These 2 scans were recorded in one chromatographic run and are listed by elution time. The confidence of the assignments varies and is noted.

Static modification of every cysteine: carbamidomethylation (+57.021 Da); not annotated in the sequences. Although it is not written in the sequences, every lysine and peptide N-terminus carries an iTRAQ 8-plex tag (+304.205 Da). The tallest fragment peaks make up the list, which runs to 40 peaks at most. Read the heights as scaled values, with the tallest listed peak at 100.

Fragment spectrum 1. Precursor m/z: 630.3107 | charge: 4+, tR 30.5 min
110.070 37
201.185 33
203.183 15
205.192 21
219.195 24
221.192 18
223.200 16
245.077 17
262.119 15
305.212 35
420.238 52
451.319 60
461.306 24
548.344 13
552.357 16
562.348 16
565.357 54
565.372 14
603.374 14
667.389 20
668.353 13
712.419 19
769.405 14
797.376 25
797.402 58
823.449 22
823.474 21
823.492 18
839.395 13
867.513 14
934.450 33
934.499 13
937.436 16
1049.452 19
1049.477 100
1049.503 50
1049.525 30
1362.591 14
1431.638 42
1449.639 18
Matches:
1. DTFEHDPSESIDEFNK [99%]
Molecular formula: C96[13C]14H164N26[15N]2O39; Residues the ladder does not order: T2-F3, P7-E9, I11-D12
Fragment assignments:
- y1, 451.319
- y2, 565.357
- y3, 712.419
- b1, 420.238
- b3, 668.353
- b4, 797.402
- b5, 934.450
- b6, 1049.477
- b9, 1362.591
- b10, 1449.639
- b12++, 839.395
- y2-NH3, 548.344
- y4-H2O, 823.449
- b10-H2O, 1431.638
- a4, 769.405
- internal DE, 245.077
- internal FN, 262.119
- imm. H, 110.070
- cleaved tag, 305.212

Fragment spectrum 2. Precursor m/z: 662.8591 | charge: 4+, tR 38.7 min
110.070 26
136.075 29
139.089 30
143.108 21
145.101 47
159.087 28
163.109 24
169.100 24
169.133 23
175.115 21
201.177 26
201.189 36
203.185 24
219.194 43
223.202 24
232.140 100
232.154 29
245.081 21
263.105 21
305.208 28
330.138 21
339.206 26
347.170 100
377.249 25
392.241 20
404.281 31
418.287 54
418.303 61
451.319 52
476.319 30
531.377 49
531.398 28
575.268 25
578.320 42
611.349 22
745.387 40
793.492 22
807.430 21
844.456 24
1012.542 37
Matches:
1. SADVEPVSASAAHILGEVCK [30%]
2. another sequence or form [70%]
Fragment assignments:
- y1, 451.319
- y2, 611.349
- b1, 392.241
- b3, 578.320
- imm. H, 110.070

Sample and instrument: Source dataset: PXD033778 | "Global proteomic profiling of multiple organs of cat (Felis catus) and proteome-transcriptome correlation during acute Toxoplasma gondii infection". The sample was taken from Felis catus. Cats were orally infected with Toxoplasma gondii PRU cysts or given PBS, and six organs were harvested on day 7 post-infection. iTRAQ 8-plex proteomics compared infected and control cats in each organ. Sample details: time: 7 days post-infection. Protease for the digest: trypsin. Mass spectrometer: TripleTOF 5600.